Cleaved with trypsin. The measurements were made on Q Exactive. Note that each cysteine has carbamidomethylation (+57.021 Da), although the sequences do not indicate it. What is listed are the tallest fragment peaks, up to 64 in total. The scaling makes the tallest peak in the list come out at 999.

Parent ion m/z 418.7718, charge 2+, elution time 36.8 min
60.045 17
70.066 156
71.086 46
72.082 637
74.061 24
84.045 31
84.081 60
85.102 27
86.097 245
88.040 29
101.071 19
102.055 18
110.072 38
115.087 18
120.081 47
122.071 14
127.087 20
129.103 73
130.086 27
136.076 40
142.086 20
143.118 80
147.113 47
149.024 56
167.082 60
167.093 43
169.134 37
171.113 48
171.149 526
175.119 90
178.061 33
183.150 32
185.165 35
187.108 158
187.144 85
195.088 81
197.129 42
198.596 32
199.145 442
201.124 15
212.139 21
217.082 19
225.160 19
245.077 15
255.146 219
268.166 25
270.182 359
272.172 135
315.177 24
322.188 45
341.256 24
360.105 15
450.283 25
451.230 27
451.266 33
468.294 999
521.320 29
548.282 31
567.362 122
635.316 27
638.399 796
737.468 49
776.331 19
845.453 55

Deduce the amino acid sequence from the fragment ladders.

Neutral precursor mass: 835.529 Da, from m/z 418.7718 at charge 2+.

y-ion ladder, read starting at the C-terminus, from H2O plus a proton (19.018):
y1 175.119: +156.101 = R
y2 272.172: +97.053 = P
y4 468.294: +196.122 = a gap that fits P + V (order open)
y5 567.362: +99.068 = V
y6 638.399: +71.037 = A
y7 737.468: +99.069 = V
Delta (MH+ - last y): 99.07 = V

b ladder, starting at 1.007 for a proton, read from the N-terminus:
b2 199.145: +198.138 = maybe V + V
b3 270.182: +71.037 = A

The steps fix VVAV{196.122}PR, where a mass stands for residues that they leave open.

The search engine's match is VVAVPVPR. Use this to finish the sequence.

196.122 Da is PV, whose residues add up to 196.121.
Its calculated mass is 835.528 Da, and the precursor gives 835.529.

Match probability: 0.99
Annotation:
70.066 → immonium P
72.082 → immonium V
143.118 → internal-VA-CO
169.134 → internal-VP-CO
171.113 → internal-VA
171.149 → a2
175.119 → y1
197.129 → internal-VP
199.145 → b2
255.146 → y2-NH3
268.166 → internal-AVP
270.182 → b3
272.172 → y2
450.283 → y4-H2O
451.266 → y4-NH3
468.294 → y4
567.362 → y5
638.399 → y6
737.468 → y7